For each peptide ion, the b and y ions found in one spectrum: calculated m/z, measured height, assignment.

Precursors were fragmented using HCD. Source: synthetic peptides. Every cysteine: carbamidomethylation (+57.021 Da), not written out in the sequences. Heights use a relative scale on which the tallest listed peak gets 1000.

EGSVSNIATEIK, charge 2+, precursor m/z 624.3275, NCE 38
147.113 [381] <y1>
187.071 [110] <b2>
260.197 [302] <y2>
274.103 [141] <b3>
389.239 [119] <y3>
490.287 [280] <y4>
561.324 [590] <y5>
674.408 [279] <y6>
788.451 [300] <y7>
875.483 [1000] <y8>
974.552 [154] <y9>
1061.584 [55] <y10>

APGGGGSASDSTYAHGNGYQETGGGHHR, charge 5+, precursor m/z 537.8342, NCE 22
169.097 [43] <b2>
175.119 [23] <y1>
226.119 [16] <b3>
283.140 [15] <b4>
310.654 [21] <y6^2+>
312.178 [13] <y2>
326.822 [16] <y9^3+>
361.178 [75] <y7^2+>
397.183 [49] <b6>
400.183 [16] <y11^3+>
425.699 [106] <y8^2+>
457.205 [14] <y13^3+>
484.215 [331] <b7>
489.729 [174] <y9^2+>
502.891 [43] <y14^3+>
526.570 [181] <y15^3+>
555.252 [536] <b8>
563.280 [29] <y5>
571.260 [14] <y10^2+>
580.924 [595] <y16^3+>
599.771 [20] <y11^2+>
614.607 [489] <y17^3+>
620.301 [63] <y6>
642.284 [91] <b9>
643.618 [1000] <y18^3+>
681.960 [773] <y19^3+>
685.303 [65] <y13^2+>
710.971 [539] <y20^3+>
721.349 [59] <y7>
734.650 [39] <y21^3+>
753.833 [53] <y14^2+>
757.311 [163] <b10>
772.822 [94] <b18^2+>
789.351 [25] <y15^2+>
854.353 [41] <b19^2+>

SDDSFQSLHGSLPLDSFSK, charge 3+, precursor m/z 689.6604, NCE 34
147.113 [307] <y1>
203.066 [1000] <b2>
234.145 [452] <y2>
318.093 [368] <b3>
381.213 [211] <y3>
397.208 [190] <y7^2+>
405.125 [54] <b4>
468.245 [403] <y4>
583.272 [269] <y5>
594.306 [283] <y11^2+>
694.364 [191] <y13^2+>
696.356 [199] <y6>
758.394 [75] <y14^2+>
793.409 [874] <y7>
831.928 [93] <y15^2+>
875.444 [234] <y16^2+>
932.957 [209] <y17^2+>
1050.547 [534] <y10>
1187.605 [366] <y11>

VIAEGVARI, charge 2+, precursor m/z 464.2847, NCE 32
132.102 [3] <y1>
213.160 [321] <b2>
229.658 [1] <y4^2+>
258.169 [1] <y5^2+>
284.197 [56] <b3>
288.203 [17] <y2>
322.690 [2] <y6^2+>
359.240 [49] <y3>
398.737 [1] <b8^2+>
413.239 [5] <b4>
414.751 [3] <y8^2+>
458.309 [28] <y4>
470.261 [2] <b5>
515.330 [331] <y5>
644.373 [210] <y6>
715.410 [1000] <y7>
796.468 [1] <b8>
828.494 [67] <y8>

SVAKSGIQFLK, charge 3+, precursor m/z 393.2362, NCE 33
147.113 [1000] <y1>
187.108 [224] <b2>
204.136 [95] <y3^2+>
258.145 [162] <b3>
260.197 [205] <y2>
407.265 [98] <y3>
460.782 [173] <y8^2+>
473.272 [101] <b5>
496.300 [132] <y9^2+>
535.324 [116] <y4>
705.429 [194] <y6>
792.461 [688] <y7>

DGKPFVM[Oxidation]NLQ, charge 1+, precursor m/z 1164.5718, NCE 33
147.076 [130] <y1>
173.056 [17] <b2>
260.160 [121] <y2>
301.151 [269] <b3>
374.203 [60] <y3>
398.203 [169] <b4>
521.239 [166] <y4>
545.272 [424] <b5>
620.307 [79] <y5>
644.340 [1000] <b6>
791.376 [182] <b7>
864.428 [654] <y7>
905.419 [144] <b8>
992.523 [63] <y8>
1018.503 [173] <b9>
1049.545 [69] <y9>

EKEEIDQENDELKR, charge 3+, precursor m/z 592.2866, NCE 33
175.119 [1000] <y1>
208.653 [79] <y3^2+>
258.145 [205] <b2>
273.174 [89] <y4^2+>
303.214 [392] <y2>
330.687 [194] <y5^2+>
372.674 [21] <b6^2+>
387.187 [331] <b3>
387.709 [387] <y6^2+>
416.298 [524] <y3>
436.703 [8] <b7^2+>
452.230 [171] <y7^2+>
501.225 [21] <b8^2+>
516.259 [377] <y8^2+>
545.341 [672] <y4>
558.246 [8] <b9^2+>
573.773 [898] <y9^2+>
629.314 [96] <b5>
630.315 [585] <y10^2+>
660.367 [673] <y5>
694.836 [342] <y11^2+>
744.341 [203] <b6>
759.358 [617] <y12^2+>
774.410 [956] <y6>
823.405 [33] <y13^2+>
872.400 [76] <b7>
903.453 [513] <y7>
1001.442 [30] <b8>
1031.512 [152] <y8>
1146.539 [233] <y9>
1230.512 [11] <b10>
1259.623 [50] <y10>

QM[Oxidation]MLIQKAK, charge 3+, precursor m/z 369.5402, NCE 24
147.113 [289] <y1>
218.150 [209] <y2>
237.655 [131] <y4^2+>
276.101 [135] <b2>
294.197 [467] <y5^2+>
346.245 [428] <y3>
350.739 [320] <y6^2+>
407.142 [196] <b3>
416.260 [863] <y7^2+>
474.303 [1000] <y4>
489.777 [128] <y8^2+>
520.226 [327] <b4>
587.388 [764] <y5>
700.472 [199] <y6>